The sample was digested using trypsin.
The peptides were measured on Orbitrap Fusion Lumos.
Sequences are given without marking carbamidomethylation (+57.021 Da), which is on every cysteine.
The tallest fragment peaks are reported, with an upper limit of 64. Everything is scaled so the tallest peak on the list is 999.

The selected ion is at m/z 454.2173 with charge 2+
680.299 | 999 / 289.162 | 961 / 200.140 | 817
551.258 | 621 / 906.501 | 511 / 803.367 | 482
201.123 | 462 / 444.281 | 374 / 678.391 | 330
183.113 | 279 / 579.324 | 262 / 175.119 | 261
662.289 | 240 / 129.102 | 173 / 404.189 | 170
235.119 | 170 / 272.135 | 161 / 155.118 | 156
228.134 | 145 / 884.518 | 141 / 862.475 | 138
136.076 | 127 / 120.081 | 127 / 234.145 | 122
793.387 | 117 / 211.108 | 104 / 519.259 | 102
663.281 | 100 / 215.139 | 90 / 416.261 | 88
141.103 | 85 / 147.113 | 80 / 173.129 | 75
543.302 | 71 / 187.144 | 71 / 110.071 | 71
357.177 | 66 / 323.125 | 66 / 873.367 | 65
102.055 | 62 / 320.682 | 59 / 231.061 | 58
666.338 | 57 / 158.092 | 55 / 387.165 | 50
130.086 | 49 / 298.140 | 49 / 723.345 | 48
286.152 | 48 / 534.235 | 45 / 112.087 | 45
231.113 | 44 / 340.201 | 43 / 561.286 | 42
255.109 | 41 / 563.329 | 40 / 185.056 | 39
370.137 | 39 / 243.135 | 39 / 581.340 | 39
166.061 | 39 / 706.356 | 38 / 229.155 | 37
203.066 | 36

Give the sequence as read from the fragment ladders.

The precursor m/z of 454.2173 at charge 2+ translates to a neutral mass of 906.420 Da.

The y series is read from the C-terminus and starts from water plus a proton (19.018):
y1 175.119: +156.101 = R
y2 289.162: +114.043 = N
y3 404.189: +115.027 = D
y4 551.258: +147.069 = F
y5 680.299: +129.041 = E
y6 793.387: +113.088 = L/I
The gap from the last y ion to the whole peptide (MH+) is 114.04, which corresponds to N

b series (read from the N-terminus; start 1.007, a proton):
b2 228.134: +227.127 = a gap that fits A + R, or L/I + N, or Q + V (order open)
b3 357.177: +129.043 = E

NLEFDNR is the matched peptide, and its calculated mass is 906.420 Da. These steps cannot tell L from I.

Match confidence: 99%
Peak annotations:
y(1): 175.119
y(2): 289.162
y(3): 404.189
y(4): 551.258
y(5): 680.299
y(6): 793.387
b(2): 228.134
b(3): 357.177
y(1)-17: 158.092
y(2)-17: 272.135
y(3)-17: 387.165
y(4)-17: 534.235
y(5)-18: 662.289
b(2)-17: 211.108
a(2): 200.140
int LE-28: 215.139
int LE: 243.135
immonium E: 102.055
immonium R-17: 112.087
immonium F: 120.081